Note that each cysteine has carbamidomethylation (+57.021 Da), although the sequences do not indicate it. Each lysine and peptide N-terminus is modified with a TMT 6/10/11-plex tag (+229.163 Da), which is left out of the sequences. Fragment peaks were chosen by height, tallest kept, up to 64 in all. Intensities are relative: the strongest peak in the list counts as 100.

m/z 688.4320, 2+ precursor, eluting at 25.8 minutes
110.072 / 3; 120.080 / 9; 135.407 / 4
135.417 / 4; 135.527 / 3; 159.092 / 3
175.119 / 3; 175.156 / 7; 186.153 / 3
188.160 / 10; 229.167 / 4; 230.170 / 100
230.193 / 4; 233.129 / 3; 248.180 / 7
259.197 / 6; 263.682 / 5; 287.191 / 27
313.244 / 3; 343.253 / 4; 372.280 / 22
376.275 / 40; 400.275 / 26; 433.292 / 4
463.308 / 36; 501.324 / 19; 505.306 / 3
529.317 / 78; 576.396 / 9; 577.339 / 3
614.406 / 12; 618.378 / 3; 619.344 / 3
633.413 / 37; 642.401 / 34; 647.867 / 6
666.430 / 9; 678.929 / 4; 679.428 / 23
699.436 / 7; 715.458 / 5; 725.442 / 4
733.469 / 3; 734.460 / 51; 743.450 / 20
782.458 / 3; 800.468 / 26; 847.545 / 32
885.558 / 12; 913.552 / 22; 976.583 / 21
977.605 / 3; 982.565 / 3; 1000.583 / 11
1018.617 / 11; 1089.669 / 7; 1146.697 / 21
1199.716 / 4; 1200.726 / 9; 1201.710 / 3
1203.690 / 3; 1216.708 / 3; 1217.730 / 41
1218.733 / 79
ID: GLEITGLSK
Reliability: 0.99
Alternative assignments: none
PTMs: only the fixed ones | Chemical formula: C56[13C]8H112N12[15N]2O18 | Calculated monoisotopic mass: 1374.8488 Da | Precursor error: +0.5 ppm | Residues the ladder does not order: none
Matched peaks: 376.275 = y1+; 463.308 = y2+; 576.396 = y3+; 633.413 = y4+; 734.460 = y5+; 847.545 = y6+; 976.583 = y7+; 1089.669 = y8+; 287.191 = b1+; 400.275 = b2+; 529.317 = b3+; 642.401 = b4+; 743.450 = b5+; 800.468 = b6+; 913.552 = b7+; 1000.583 = b8+; 725.442 = b5-H2O+; 782.458 = b6-H2O+; 259.197 = a1+; 372.280 = a2+; 501.324 = a3+; 614.406 = a4+; 715.458 = a5+; 885.558 = a7+; 679.428 = p-H2O++; 230.170 = intact tag

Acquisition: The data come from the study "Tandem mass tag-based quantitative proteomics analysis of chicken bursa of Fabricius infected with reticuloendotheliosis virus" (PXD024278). Sample species: Gallus gallus. Conditions of this sample: strain: specific-pathogen-free chicken; material: bursa of Fabricius; fraction: 8. The protease here was trypsin. Mass spectrometer Q Exactive Plus, fragmentation HCD.